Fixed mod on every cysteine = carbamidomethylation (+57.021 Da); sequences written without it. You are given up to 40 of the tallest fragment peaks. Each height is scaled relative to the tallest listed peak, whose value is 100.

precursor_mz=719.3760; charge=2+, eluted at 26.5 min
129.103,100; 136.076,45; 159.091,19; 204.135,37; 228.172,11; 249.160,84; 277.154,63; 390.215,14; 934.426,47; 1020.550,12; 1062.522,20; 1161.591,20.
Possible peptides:
  YIVKNTAEEWGK (fairly high, 90%)
Modified residues: none
Monoisotopic mass: 1436.7300 Da
Matched intensity: 97%
Bonds covered: 5 of 11
Order not fixed by the main ion series: Y1-I2, N5-E9, G11-K12
Peak assignments: 129.10: y1-H2O, 136.08: imm(Y), 159.09: imm(W), 204.14: y2, 228.17: int(VK), 249.16: a2, 277.15: b2, 390.22: y3, 934.43: y8, 1062.52: y9, 1161.59: y10

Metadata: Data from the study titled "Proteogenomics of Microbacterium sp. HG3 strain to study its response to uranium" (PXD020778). Source organism: Microbacterium sp. Recorded for this sample: strain: HG3. Protease for the digest: trypsin. What were the spectra measured on? Q Exactive HF.